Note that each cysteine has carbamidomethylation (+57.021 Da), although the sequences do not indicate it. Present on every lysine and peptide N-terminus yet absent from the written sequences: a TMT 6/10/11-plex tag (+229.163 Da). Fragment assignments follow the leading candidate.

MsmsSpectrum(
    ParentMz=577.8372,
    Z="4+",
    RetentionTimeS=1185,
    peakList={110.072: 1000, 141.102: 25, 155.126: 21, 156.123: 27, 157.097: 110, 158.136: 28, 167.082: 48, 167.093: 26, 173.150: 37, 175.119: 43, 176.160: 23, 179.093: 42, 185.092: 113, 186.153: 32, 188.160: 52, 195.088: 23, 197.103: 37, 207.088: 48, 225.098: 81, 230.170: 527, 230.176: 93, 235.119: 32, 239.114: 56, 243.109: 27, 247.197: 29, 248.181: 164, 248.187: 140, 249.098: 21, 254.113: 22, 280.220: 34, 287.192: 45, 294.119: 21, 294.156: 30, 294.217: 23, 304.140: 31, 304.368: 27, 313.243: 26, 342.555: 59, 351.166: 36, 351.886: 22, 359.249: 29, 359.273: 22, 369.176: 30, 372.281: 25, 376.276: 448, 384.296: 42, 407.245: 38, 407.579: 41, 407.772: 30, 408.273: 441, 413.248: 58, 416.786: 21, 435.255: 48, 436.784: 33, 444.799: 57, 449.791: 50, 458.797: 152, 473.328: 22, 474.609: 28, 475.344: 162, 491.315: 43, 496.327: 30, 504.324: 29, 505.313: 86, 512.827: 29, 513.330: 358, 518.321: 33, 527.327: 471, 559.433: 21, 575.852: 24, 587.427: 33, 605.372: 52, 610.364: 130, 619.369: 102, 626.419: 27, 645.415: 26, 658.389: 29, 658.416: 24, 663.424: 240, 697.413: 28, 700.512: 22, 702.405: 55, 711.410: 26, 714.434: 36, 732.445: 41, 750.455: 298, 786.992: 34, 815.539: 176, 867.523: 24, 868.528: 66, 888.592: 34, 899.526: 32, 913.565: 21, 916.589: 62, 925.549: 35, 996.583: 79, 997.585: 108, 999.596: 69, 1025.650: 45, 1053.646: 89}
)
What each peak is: 376.276 (y1), 475.344 (y2), 663.424 (y4), 750.455 (y5), 587.427 (b1), 294.217 (b1++), 700.512 (b2), 815.539 (b3), 408.273 (b3++), 916.589 (b4), 458.797 (b4++), 1053.646 (b5), 527.327 (b5++), 351.886 (b5+++), 575.852 (b6++), 619.369 (b7++), 413.248 (b7+++), 711.410 (b9++), 474.609 (b9+++), 359.249 (y1-NH3), 645.415 (y4-H2O), 732.445 (y5-H2O), 435.255 (y6-H2O++), 449.791 (b4-H2O++), 518.321 (b5-H2O++), 610.364 (b7-H2O++), 702.405 (b9-H2O++), 559.433 (a1), 888.592 (a4), 1025.650 (a5), 157.097 (internal PS-CO), 167.082 (internal PS-H2O), 185.092 (internal PS), 197.103 (internal SH-CO), 207.088 (internal SH-H2O), 225.098 (internal SH), 235.119 (internal HP), 239.114 (internal TH), 369.176 (internal PSPS), 110.072 (immonium H), 230.170 (whole tag)
Match: KIDTHPSPSHSSTVK
Estimated probability: 99%
Other contenders: none found
PTMs: only the fixed ones | Formula: C93[13C]12H173N24[15N]3O30 | Intensity explained: 66% | Bond coverage: 12 of 14 | Protein's organism: Homo sapiens | Stretches of unproven order: P8-S9, S12-T13

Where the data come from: organism=Homo sapiens. The sample: run type: fraction series; material: cells; fraction: 8. Enzymatic digestion was performed using trypsin. MS instrument: Q Exactive HF | fragmentation: HCD.